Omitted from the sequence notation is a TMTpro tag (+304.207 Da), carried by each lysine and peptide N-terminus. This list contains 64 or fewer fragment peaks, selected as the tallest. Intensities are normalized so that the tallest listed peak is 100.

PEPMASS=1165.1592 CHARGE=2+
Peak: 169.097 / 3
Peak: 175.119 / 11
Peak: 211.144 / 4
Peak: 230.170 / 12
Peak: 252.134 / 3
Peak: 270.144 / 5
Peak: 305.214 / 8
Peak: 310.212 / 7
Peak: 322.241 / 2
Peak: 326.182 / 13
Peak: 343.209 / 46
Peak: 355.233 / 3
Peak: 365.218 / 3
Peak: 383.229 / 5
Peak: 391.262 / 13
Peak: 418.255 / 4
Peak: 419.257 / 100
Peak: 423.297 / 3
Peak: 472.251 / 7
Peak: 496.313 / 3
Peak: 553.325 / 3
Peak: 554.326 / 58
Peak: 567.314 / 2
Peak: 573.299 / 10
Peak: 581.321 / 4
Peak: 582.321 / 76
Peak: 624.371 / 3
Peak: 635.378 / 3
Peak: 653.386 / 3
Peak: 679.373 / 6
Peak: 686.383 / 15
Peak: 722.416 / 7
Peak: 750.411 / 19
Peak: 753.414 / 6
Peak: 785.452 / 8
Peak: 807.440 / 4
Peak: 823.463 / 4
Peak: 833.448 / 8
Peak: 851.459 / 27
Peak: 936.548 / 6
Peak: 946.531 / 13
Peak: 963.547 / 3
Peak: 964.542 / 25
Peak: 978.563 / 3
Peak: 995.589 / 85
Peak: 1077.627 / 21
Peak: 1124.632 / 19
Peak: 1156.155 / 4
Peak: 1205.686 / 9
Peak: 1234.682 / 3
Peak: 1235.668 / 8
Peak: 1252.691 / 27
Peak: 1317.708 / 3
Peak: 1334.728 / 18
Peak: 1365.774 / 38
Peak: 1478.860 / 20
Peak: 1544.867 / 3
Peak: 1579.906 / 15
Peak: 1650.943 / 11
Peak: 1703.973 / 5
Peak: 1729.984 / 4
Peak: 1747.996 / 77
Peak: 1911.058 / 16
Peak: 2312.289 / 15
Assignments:
mz,ion
419.257,b1
995.589,y9
1747.996,y16
582.321,b2
554.326,a2
343.209,y3
1365.774,y12
851.459,b5
1252.691,y11
964.542,b6
1077.627,b7
1478.860,y13
1124.632,y10
750.411,b4
1334.728,b9
1911.058,y17
1579.906,y14
686.383,y6
326.182,y3-17
391.262,a1
946.531,b6-18
175.119,y1
1650.943,y15
573.299,y5
1205.686,b8
833.448,b5-18
305.214,whole tag
785.452,y7
1235.668,y11-17
722.416,a4
472.251,y4
310.212,PLV internal
936.548,a6
679.373,b3
383.229,PATI internal
270.144,PAT internal
211.144,PL internal
1156.155,parent-18^2
823.463,a5
1729.984,y16-18
1234.682,y11-18
653.386,PLVLTE internal
252.134,PAT-18 internal
978.563,y9-17
169.097,PA internal
355.233,IIQ internal
496.313,PATII internal
423.297,PLVL internal
1544.867,b11
624.371,PATIIQ internal
1317.708,b9-17
Peptide call: NYPATIIQEPLVLTEPAR [0.99]
Theoretical neutral mass: 2328.3014 Da | Cleavages seen: 15 of 17 | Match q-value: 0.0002 | From protein: Dimethylglycine dehydrogenase, mitochondrial (Dmgdh, Q9DBT9) | Protein positions: 830-847

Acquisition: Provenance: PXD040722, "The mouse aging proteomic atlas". Sample species: Mus musculus. The sample: strain: C57BL/6J; genotype: wild type; mixed in run: ages 6, 15, 24 and 30 months. Cleavage enzyme: trypsin. Spectra were acquired on Orbitrap Fusion Lumos.